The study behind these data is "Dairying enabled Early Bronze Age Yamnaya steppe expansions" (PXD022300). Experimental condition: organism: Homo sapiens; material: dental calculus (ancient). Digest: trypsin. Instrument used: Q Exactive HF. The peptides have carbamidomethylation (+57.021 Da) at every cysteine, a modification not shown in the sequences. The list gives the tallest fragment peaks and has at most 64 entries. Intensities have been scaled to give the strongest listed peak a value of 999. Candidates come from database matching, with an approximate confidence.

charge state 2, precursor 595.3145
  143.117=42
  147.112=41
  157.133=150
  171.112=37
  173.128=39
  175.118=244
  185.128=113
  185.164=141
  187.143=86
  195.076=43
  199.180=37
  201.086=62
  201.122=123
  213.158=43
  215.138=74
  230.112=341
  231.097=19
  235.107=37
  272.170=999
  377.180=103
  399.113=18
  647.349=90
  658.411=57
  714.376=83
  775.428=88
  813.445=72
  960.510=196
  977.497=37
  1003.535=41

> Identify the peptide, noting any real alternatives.
TQFVVN[Deamidated]LDPR
Est. probability: 95%

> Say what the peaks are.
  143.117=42 ?
  147.112=41 ?
  157.133=150 ?
  171.112=37 ?
  173.128=39 ?
  175.118=244 y1+
  185.128=113 ?
  185.164=141 ?
  187.143=86 ?
  195.076=43 ?
  199.180=37 ?
  201.086=62 ?
  201.122=123 ?
  213.158=43 ?
  215.138=74 ?
  230.112=341 b2+
  231.097=19 ?
  235.107=37 ?
  272.170=999 y2+
  377.180=103 b3+
  399.113=18 ?
  647.349=90 ?
  658.411=57 ?
  714.376=83 y6+
  775.428=88 ?
  813.445=72 y7+
  960.510=196 y8+
  977.497=37 ?
  1003.535=41 ?

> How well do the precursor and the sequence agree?
The calculated value is m/z 595.3142, and the resulting error is +0.5 ppm.

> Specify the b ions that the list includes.
b2 and b3.

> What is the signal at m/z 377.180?
m/z: 377.180 | Ion: b3+ | Description: the first 3 residues (TQF), charge 1+